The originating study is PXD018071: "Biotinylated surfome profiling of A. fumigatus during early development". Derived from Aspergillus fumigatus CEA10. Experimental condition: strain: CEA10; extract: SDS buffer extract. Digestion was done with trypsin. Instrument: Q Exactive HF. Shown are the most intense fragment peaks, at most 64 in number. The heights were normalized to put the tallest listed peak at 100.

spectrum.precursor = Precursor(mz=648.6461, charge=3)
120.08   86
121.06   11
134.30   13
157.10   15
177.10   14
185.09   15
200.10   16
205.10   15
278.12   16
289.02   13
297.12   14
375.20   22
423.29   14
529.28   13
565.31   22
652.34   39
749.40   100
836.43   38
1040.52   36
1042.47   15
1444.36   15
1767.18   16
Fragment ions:
565.31  y4
652.34  y5
749.40  y6
375.20  y6++
836.43  y7
1040.52  y9
200.10  b2
297.12  b3-NH3
157.10  VG internal
177.10  GF-CO internal
185.09  SP internal
205.10  GF internal
120.08  imm F
Sequences that fit: {"QANFEGSAVGFSPSYQVR": "good"}
PTMs: none | Theoretical neutral mass: 1942.9173 Da | Error: -0.4 ppm | Matched intensity: 77% | Bond coverage: 6 of 17 | From protein: 3-methylcrotonyl-CoA carboxylase subunit alpha (MccA) (KXV57_004123, A0A9P8NIW8) | Species: Aspergillus fumigatus